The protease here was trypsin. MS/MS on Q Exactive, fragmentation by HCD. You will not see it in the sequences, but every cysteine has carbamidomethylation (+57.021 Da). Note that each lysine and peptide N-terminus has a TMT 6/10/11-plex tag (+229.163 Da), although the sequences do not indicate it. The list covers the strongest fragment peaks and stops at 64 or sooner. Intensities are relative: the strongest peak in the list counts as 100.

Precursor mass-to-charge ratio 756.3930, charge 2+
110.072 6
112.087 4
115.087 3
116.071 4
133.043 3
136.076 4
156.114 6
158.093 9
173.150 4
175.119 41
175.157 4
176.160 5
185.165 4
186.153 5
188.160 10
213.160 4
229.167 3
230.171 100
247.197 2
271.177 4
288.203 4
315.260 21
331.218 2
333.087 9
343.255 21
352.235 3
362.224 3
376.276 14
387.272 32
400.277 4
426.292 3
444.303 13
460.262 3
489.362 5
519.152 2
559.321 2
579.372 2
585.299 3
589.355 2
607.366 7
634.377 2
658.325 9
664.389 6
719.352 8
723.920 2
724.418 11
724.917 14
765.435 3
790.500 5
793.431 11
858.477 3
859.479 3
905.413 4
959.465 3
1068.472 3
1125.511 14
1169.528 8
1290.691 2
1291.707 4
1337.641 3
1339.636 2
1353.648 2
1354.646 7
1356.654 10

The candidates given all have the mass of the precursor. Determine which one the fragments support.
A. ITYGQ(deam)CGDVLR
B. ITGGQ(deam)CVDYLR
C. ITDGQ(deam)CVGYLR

The answer is A. Count of matched b and y ions: 14 for A, 7 for B and 10 for C.

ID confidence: very strong, 99%
What each peak is: [(175.12, "y1"), (288.20, "y2"), (387.27, "y3"), (559.32, "y5"), (719.35, "y6"), (905.41, "y8"), (1068.47, "y9"), (1169.53, "y10"), (343.26, "b1"), (444.30, "b2"), (607.37, "b3"), (664.39, "b4"), (793.43, "b5"), (1125.51, "b8"), (158.09, "y1-NH3"), (271.18, "y2-NH3"), (426.29, "b2-H2O"), (589.36, "b3-H2O"), (315.26, "a1"), (579.37, "a3"), (765.44, "a5"), (185.17, "internal-VL-CO"), (213.16, "internal-VL"), (333.09, "internal-CGD"), (112.09, "R-NH3 immonium"), (133.04, "C(cam) immonium"), (136.08, "Y immonium"), (230.17, "cleaved tag")]